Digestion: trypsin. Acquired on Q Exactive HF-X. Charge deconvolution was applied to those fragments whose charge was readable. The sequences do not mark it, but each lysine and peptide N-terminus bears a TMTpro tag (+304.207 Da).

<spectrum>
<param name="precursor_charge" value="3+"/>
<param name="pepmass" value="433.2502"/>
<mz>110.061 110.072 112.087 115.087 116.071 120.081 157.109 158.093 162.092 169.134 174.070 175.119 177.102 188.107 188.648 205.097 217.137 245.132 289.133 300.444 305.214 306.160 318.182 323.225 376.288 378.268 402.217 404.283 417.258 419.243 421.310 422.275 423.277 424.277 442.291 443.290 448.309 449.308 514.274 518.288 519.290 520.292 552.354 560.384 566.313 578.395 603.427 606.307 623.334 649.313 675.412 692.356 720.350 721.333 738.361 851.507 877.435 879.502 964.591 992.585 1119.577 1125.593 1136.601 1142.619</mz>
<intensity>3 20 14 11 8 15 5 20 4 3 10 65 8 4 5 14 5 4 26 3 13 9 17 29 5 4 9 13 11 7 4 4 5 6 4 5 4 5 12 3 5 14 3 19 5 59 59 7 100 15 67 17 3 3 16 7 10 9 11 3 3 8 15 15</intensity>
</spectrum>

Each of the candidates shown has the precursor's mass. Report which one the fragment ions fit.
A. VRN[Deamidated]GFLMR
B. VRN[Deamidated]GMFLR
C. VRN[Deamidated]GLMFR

A (VRN[Deamidated]GFLMR). The number of matched b and y ions is 11 for A, 7 for B and 7 for C.

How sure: very strong, 99%
Peak annotations: 175.119 = y1, 306.160 = y2, 419.243 = y3, 566.313 = y4, 623.334 = y5, 738.361 = y6, 404.283 = b1, 560.384 = b2, 675.412 = b3, 879.502 = b5, 992.585 = b6, 157.109 = y1-H2O, 158.093 = y1-NH3, 289.133 = y2-NH3, 402.217 = y3-NH3, 606.307 = y5-NH3, 721.333 = y6-NH3, 877.435 = y7-NH3, 376.288 = a1, 851.507 = a5, 964.591 = a6, 177.102 = GF-CO internal, 205.097 = GF internal, 217.137 = LM-CO internal, 245.132 = LM internal, 318.182 = GFL internal, 112.087 = R-NH3 immonium, 120.081 = F immonium, 305.214 = intact tag